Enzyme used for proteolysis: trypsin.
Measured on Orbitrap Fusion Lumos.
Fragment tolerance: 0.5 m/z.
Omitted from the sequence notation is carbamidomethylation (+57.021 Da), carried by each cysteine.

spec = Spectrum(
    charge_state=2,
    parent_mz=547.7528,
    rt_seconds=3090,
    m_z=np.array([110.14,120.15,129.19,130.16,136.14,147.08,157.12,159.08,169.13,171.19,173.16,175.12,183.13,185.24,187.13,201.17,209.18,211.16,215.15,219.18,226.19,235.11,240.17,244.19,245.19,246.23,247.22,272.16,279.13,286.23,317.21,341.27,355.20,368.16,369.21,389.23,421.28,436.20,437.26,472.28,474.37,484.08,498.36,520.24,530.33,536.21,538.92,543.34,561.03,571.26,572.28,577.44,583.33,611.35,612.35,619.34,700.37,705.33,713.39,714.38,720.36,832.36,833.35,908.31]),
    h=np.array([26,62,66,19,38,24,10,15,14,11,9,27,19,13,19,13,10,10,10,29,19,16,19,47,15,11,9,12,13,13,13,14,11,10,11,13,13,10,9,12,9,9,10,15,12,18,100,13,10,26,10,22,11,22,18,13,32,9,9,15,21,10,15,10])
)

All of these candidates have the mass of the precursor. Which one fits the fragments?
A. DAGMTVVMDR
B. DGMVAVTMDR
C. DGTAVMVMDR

Option A. b and y ions that find a matching peak: 8 for A, 4 for B and 4 for C.

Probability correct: 0.99
Fragment matches: 538.92: parent-18^2; 244.19: b3; 175.12: y1; 720.36: y6; 187.13: b2; 226.19: b3-18; 159.08: a2; 520.24: y4; 169.13: b2-18; 421.28: y3; 619.34: y5; 272.16: y2-18; 908.31: y8; 157.12: y1-18